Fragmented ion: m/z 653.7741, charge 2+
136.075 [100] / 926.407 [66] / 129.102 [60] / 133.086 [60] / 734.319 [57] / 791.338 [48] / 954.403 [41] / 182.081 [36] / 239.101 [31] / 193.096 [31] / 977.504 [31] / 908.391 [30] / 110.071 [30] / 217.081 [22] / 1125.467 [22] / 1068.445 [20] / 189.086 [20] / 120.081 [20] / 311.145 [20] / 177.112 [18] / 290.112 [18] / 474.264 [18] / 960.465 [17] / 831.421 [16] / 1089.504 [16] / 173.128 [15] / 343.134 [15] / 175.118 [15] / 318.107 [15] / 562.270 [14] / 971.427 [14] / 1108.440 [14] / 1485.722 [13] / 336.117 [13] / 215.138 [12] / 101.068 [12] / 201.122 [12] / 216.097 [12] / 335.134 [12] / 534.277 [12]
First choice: GSGRGFGDGYNGY (confidence 99%)
Calculated monoisotopic mass: 1305.5374 Da; Precursor mass error: -2.9 ppm; Intensity explained: 48%; Protein's organism: Mus musculus
Assignments:
136.075 [100] = Y immonium / 926.407 [66] = a10 / 129.102 [60] = ? / 133.086 [60] = ? / 734.319 [57] = b8 / 791.338 [48] = b9 / 954.403 [41] = b10 / 182.081 [36] = y1 / 239.101 [31] = y2 / 193.096 [31] = ? / 977.504 [31] = ? / 908.391 [30] = ? / 110.071 [30] = ? / 217.081 [22] = ? / 1125.467 [22] = b12 / 1068.445 [20] = b11 / 189.086 [20] = ? / 120.081 [20] = F immonium / 311.145 [20] = ? / 177.112 [18] = ? / 290.112 [18] = ? / 474.264 [18] = ? / 960.465 [17] = ? / 831.421 [16] = ? / 1089.504 [16] = ? / 173.128 [15] = ? / 343.134 [15] = ? / 175.118 [15] = ? / 318.107 [15] = ? / 562.270 [14] = b6 / 971.427 [14] = ? / 1108.440 [14] = b12-NH3 / 1485.722 [13] = ? / 336.117 [13] = y3-NH3 / 215.138 [12] = ? / 101.068 [12] = ? / 201.122 [12] = ? / 216.097 [12] = ? / 335.134 [12] = y3-H2O / 534.277 [12] = a6

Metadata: The sample was sourced from Mus musculus. FACS-sorted cells or tissue homogenised in 6 M guanidine HCl, 80% acetonitrile precipitation, HLB µElution SPE, reduction and alkylation; nano-flow LC-MS/MS on Q Exactive Plus, data-dependent acquisition, PEAKS identification. Enzyme: none (no digestion step).